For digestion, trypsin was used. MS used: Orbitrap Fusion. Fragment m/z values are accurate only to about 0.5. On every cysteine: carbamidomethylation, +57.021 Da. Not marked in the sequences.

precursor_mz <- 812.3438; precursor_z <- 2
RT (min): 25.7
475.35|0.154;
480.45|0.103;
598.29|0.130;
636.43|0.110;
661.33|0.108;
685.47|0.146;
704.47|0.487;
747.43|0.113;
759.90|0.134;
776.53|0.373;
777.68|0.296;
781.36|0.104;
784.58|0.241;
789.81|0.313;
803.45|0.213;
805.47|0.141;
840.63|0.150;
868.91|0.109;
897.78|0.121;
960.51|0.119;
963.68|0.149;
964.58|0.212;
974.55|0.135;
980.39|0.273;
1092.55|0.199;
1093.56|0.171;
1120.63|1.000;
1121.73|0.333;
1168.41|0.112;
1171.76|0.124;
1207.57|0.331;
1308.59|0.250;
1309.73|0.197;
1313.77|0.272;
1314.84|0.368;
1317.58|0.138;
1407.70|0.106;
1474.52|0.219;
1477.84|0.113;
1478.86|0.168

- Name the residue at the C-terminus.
  K (lysine).

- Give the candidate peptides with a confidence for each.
  SEVTDEDYNNFYK, probability 99%

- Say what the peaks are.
  661.33 [b6], 685.47 [y5], 704.47 [y11^2+], 776.53 [b7], 803.45 [p-H2O^2+], 963.68 [y7], 1092.55 [y8], 1093.56 [y8 13C], 1207.57 [y9], 1308.59 [y10], 1309.73 [y10 13C], 1314.84 [b11], 1407.70 [y11], 1477.84 [b12]

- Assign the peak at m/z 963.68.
  m/z 963.68 represents y7, namely the last 7 residues (DYNNFYK), charge 1+.